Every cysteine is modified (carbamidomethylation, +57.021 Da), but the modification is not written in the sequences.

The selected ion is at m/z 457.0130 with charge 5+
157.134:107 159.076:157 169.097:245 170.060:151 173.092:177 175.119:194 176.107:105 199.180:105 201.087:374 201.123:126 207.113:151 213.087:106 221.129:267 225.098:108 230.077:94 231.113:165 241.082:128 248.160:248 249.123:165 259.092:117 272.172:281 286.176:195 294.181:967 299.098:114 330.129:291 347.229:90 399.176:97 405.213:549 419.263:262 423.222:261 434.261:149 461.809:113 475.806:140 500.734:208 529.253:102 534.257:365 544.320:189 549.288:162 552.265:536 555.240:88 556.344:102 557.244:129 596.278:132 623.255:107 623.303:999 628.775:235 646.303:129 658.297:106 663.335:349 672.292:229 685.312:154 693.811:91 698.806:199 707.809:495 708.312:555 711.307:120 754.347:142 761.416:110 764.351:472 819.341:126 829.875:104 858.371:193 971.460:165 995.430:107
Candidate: ASFNHFDKDHSGALMAEEFK
Chance of being right: 99%
Mods: none
Elemental formula: C101H145N27O32S
Calculated monoisotopic mass: 2280.0270 Da
Matched intensity: 55%
Bonds covered: 10 of 19
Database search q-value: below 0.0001
Species: Dicentrarchus labrax
Precursor neutral mass: 2280.029 Da
Stretches of unproven order: A1-S2, F3-H5, F6-D7, K8-G12, F19-K20
Labelled peaks: 294.181 -> y2; 423.222 -> y3; 552.265 -> y4; 623.303 -> y5; 754.347 -> y6; 159.076 -> b2; 557.244 -> b5; 819.341 -> b7; 672.292 -> b12 2+; 707.809 -> b13 2+; 764.351 -> b14 2+; 829.875 -> b15 2+; 405.213 -> y3-H2O; 534.257 -> y4-H2O; 698.806 -> b13-H2O 2+; 529.253 -> a5; 173.092 -> int. AE-CO; 201.087 -> int. AE; 225.098 -> int. HS; 241.082 -> int. EE-H2O; 259.092 -> int. EE; 330.129 -> int. AEE; 399.176 -> int. FNH; 708.312 -> b13 2+ 13C

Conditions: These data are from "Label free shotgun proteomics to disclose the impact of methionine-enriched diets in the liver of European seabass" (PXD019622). Species sampled: Dicentrarchus labrax. Conditions of this sample: material: liver; time: 85 days of feeding. Protease for the digest: trypsin. Source instrument: Q Exactive.